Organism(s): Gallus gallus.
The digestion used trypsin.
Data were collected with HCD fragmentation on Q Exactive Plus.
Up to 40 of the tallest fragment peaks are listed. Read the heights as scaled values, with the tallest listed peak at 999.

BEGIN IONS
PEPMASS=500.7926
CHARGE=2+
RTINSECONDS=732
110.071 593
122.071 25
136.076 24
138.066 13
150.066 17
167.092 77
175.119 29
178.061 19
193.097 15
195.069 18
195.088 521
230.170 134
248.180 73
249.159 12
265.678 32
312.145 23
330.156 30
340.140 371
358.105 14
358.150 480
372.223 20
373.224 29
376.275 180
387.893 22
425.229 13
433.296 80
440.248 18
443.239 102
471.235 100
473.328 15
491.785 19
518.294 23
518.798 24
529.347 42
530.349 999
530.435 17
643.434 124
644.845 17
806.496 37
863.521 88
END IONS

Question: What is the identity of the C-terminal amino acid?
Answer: Lysine [K].

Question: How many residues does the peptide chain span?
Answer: Its length is 7 residues.

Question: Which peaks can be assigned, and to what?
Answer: 376.275 y1 | 433.296 y2 | 530.349 y3 | 643.434 y4 | 806.496 y5 | 863.521 y6 | 195.088 b2 | 358.150 b3 | 471.235 b4 | 340.140 b3-H2O | 167.092 a2 | 330.156 a3 | 443.239 a4 | 491.785 p-H2O++ | 110.071 Imm-H | 136.076 Imm-Y | 230.170 cleaved tag

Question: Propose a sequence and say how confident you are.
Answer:
  HGYIPGK[TMT6plex]: 0.99

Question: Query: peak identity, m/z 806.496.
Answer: The ion observed at m/z 806.496 is y5. It represents the last 5 residues (YIPGK), charge 1+.

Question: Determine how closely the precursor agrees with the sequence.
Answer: Theoretical m/z = 500.7925, thus error = +0.2 ppm.

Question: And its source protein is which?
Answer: Coronin (CORO1C, A0A8V0ZR80), residues 757 to 763; it is shared, with other genes numbering 1.

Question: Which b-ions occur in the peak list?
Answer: b2, b3 and b4.